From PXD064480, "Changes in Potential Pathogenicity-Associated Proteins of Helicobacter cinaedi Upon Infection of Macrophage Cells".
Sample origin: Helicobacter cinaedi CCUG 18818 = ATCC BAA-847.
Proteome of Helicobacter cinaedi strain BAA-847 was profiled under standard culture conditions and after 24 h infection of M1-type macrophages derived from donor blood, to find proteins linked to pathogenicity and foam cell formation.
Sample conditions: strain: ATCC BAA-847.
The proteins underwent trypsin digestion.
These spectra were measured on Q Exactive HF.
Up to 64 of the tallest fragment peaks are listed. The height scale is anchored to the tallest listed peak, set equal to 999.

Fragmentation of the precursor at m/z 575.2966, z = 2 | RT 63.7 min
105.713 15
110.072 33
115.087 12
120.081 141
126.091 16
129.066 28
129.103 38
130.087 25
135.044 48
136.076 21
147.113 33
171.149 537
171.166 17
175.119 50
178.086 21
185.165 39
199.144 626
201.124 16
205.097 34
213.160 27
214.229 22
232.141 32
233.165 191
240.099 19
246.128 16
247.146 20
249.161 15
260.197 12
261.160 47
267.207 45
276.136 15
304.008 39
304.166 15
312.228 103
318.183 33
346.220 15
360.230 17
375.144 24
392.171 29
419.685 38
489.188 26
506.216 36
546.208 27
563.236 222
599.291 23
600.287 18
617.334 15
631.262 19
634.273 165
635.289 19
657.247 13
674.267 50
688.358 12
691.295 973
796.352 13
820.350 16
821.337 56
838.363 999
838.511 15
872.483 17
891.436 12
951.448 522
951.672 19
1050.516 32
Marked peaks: [(838.36, "y8"), (691.30, "y7"), (199.14, "b2"), (171.15, "a2"), (951.45, "y9"), (563.24, "y5"), (233.17, "IF-28 internal"), (634.27, "y6"), (120.08, "imm(F)"), (312.23, "b3"), (821.34, "y8-17"), (175.12, "y1"), (674.27, "y7-17"), (261.16, "IF internal"), (185.17, "VI-28 internal"), (419.69, "y8^2+"), (506.22, "y4"), (205.10, "FG internal"), (318.18, "IFG internal"), (1050.52, "y10"), (232.14, "y2"), (392.17, "y3"), (129.07, "GA internal"), (213.16, "VI internal"), (546.21, "y5-17"), (489.19, "y4-17"), (375.14, "y3-17"), (360.23, "VIF internal"), (276.14, "FGA internal")]
Sequence: VVIFGAGNC(+57.02)GR
Certainty: 99%
Formula: C49H80N16O14S | Calculated mass: 1148.5761 Da | Share of listed intensity explained: 88% | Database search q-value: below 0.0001 | Measured neutral mass: 1148.579 Da